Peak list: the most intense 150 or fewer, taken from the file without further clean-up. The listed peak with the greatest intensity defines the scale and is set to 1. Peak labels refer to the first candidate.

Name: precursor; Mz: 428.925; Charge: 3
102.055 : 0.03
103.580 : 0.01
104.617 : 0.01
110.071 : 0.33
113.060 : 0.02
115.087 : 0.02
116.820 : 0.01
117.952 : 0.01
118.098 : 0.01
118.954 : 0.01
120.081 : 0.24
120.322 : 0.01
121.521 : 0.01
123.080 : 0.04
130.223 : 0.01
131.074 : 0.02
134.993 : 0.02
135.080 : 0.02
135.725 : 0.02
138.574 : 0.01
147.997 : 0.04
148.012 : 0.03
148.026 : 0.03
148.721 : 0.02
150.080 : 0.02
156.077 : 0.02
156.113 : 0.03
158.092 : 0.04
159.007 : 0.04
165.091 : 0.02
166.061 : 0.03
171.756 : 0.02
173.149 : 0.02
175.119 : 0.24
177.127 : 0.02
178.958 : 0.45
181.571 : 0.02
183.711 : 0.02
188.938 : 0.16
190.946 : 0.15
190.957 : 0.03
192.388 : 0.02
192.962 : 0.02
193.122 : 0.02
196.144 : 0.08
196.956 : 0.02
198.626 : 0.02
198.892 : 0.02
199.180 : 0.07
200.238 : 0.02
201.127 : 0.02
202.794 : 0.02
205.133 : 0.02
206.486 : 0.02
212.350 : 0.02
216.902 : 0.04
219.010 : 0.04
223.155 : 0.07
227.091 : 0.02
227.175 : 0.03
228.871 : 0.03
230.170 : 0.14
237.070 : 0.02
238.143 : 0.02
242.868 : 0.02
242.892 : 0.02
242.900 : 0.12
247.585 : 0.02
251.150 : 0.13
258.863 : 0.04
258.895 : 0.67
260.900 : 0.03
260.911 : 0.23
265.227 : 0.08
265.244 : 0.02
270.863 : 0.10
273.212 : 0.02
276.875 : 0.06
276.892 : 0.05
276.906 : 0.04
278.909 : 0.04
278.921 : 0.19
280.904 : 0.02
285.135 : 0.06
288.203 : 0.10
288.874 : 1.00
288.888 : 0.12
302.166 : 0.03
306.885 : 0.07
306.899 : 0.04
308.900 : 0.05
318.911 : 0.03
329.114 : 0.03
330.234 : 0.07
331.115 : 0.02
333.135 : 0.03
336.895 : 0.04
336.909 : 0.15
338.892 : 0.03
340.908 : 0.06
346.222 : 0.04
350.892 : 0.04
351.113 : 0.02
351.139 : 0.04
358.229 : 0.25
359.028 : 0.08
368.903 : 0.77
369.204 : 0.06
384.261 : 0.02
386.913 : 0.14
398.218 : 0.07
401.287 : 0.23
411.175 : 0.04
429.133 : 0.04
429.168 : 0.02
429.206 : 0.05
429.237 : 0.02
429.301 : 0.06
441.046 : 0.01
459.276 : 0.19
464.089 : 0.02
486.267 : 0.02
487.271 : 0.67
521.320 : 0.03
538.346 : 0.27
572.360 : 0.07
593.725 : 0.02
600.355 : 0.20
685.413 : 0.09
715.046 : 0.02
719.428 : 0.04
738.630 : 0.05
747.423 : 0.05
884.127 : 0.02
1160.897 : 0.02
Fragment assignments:
mz,ion
175.119,y1
288.203,y2
401.287,y3
538.346,y4
685.413,y5
358.229,b1
487.271,b2
600.355,b3
747.423,b4
158.092,y1-NH3
384.261,y3-NH3
521.320,y4-NH3
330.234,a1
459.276,a2
572.360,a3
719.428,a4
398.218,int LFH
102.055,imm E
110.071,imm H
120.081,imm F
230.170,whole tag
Peptide candidates:
* [TMT6plex]-QELFHLIR: 99%
Modified residues: a TMT 6/10/11-plex tag on the N-terminus
Theoretical neutral mass: 1283.7553 Da
Order taken from the database: none

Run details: Proteolysis: trypsin. Acquisition instrument: Orbitrap Fusion Lumos.